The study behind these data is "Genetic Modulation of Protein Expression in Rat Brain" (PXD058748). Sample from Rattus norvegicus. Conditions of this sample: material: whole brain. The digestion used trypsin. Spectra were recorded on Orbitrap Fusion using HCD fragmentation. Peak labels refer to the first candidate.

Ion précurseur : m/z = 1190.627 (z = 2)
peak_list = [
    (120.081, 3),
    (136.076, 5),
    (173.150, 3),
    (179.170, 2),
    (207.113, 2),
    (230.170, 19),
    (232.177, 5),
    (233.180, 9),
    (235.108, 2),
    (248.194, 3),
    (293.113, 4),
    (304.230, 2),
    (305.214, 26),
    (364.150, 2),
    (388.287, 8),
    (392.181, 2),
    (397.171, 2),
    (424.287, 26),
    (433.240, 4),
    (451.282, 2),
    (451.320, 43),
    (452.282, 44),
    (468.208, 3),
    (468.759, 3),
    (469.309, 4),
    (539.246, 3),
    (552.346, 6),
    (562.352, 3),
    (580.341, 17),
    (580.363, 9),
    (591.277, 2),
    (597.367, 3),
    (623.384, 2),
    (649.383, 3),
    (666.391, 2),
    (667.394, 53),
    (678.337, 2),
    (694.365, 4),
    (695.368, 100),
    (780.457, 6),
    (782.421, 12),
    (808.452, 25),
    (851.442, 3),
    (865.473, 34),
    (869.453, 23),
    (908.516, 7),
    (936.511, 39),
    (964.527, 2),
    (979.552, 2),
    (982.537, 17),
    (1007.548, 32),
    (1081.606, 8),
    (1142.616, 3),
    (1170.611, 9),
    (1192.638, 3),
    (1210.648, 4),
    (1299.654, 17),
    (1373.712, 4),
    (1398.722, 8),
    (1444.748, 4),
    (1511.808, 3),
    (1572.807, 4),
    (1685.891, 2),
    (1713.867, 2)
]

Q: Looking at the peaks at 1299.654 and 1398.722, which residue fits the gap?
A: Peak-to-peak difference 99.068; matches valine (V), residue mass 99.068.

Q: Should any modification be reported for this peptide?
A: Yes: a TMTpro tag on the N-terminus and a TMTpro tag on K16.

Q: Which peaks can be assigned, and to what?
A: immonium F (120.081), immonium Y (136.076), internal-AY-28 (207.113), internal-AY (235.108), internal-YE (293.113), tag ion (305.214), internal-AYE (364.150), internal-YEV (392.181), a1 (424.287), y1 (451.320), b1 (452.282), a2 (552.346), y2-18 (562.352), b2 (580.341), y2 (580.363), y3-18 (649.383), y3 (667.394), b3-17 (678.337), b3 (695.368), a4 (780.457), y4 (782.421), b4 (808.452), y5-18 (851.442), b5 (865.473), y5 (869.453), a6 (908.516), b6 (936.511), y6-18 (964.527), a7 (979.552), y6 (982.537), b7 (1007.548), y7 (1081.606), a8 (1142.616), b8 (1170.611), y8-18 (1192.638), y8 (1210.648), b9 (1299.654), y9 (1373.712), b10 (1398.722), y10 (1444.748), b11 (1511.808), y12 (1572.807), y13 (1685.891), b13 (1713.867)

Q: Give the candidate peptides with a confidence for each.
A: (tmtpro)-FQDLGAAYEVLSDSEK(tmtpro)
Confidence in the match: confident, 99%

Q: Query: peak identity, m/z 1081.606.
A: m/z 1081.606 is identified as y7, representing the last 7 residues (VLSDSEK), charge 1+.

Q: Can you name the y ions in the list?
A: y1, y2, y3, y4, y5, y6, y7, y8, y9, y10, y12 and y13.

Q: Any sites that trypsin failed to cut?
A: No missed sites.